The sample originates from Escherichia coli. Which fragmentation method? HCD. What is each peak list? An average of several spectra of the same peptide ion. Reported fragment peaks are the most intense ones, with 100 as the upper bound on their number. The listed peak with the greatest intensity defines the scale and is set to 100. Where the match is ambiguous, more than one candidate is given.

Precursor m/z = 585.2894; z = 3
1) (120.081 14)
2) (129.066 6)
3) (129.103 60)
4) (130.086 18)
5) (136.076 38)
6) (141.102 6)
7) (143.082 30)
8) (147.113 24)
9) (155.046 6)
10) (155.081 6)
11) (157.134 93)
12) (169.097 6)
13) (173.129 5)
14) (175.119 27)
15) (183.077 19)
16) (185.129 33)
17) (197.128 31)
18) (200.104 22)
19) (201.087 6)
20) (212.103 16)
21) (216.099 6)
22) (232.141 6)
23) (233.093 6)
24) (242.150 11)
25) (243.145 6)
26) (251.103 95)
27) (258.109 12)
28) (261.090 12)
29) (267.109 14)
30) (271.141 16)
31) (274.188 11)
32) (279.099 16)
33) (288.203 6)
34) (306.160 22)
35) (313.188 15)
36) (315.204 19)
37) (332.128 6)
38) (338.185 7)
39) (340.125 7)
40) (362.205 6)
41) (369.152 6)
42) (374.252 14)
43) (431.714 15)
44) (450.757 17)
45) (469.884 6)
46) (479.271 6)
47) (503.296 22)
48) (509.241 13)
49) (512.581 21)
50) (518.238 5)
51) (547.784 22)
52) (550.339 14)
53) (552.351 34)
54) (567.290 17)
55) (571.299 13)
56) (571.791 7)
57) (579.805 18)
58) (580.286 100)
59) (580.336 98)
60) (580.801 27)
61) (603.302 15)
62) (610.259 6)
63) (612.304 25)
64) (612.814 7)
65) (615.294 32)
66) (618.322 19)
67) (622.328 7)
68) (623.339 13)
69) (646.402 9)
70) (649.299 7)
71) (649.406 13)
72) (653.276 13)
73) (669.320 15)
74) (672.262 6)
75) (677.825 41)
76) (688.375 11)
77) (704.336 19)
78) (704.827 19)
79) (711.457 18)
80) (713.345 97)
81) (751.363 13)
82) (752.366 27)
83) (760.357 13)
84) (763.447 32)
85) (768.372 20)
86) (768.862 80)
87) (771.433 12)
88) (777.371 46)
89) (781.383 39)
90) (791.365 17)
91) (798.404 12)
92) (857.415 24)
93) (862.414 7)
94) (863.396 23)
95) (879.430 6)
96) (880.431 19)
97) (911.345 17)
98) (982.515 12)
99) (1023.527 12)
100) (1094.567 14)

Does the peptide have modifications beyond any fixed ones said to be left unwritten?
Yes. Modification(s): oxidation on M5.

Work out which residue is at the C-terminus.
Lysine [K].

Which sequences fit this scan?
#1 ALQAM(+15.99)EANKYDEARK [very high]

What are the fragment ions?
147.113 is y_1, 374.252 is y_3, 503.296 is y_4, 618.322 is y_5, 781.383 is y_6, 1023.527 is y_8, 1094.567 is y_9, 547.784 is y_9++, 612.304 is y_10++, 185.129 is b_2, 313.188 is b_3, 129.103 is y_1-H2O, 130.086 is y_1-NH3, 243.145 is y_4-H2O++, 603.302 is y_10-H2O++, 157.134 is a_2, 136.076 is imm Y, 612.814 is y_10++ iso1

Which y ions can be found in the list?
y1, y3, y4, y5, y6, y8, y9 and y10.

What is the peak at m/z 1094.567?
The signal at m/z 1094.567 is annotated y_9: the last 9 residues (ANKYDEARK), charge 1+.